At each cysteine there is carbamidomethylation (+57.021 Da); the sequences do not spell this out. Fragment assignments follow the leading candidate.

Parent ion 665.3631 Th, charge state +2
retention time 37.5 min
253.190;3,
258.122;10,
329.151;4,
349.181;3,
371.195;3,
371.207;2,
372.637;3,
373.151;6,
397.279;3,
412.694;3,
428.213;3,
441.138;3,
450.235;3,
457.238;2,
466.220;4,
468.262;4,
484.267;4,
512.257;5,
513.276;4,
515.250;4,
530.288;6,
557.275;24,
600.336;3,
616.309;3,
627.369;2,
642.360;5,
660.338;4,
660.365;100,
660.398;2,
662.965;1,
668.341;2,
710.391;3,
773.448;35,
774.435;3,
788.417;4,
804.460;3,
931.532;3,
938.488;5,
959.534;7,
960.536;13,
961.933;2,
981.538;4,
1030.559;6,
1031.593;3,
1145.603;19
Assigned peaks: y6 660.365; y7 773.448; b5 557.275; y10 1145.603; AW internal 258.122; y8 959.534; y9 1030.559; DAW internal 373.151; y6-H2O 642.360; b9 981.538; AWLP internal 468.262; b4 371.195; y4 450.235; y3 349.181; AWL internal 371.207
Proposed peptide: AIDAWLPITSSR
Conf.: firm
Molecular formula: C60H96N16O18 | Theoretical neutral mass: 1328.7089 Da | Precursor error: +2.1 ppm | Matched intensity: 69% | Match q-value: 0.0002 | Measured neutral mass: 1328.712 Da

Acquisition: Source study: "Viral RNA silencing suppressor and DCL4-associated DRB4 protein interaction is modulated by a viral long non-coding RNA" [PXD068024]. The sample was taken from Nicotiana benthamiana. Sample details: material: leaf; treatment: TurboID-EYFP-p14 (bait); extract: streptavidin enrichment of biotinylated proteins; dose: 200 µM biotin; time: 40 h post-infiltration plus 6 h biotin; method: timsTOF Pro 2, DDA. The proteins had been digested by trypsin.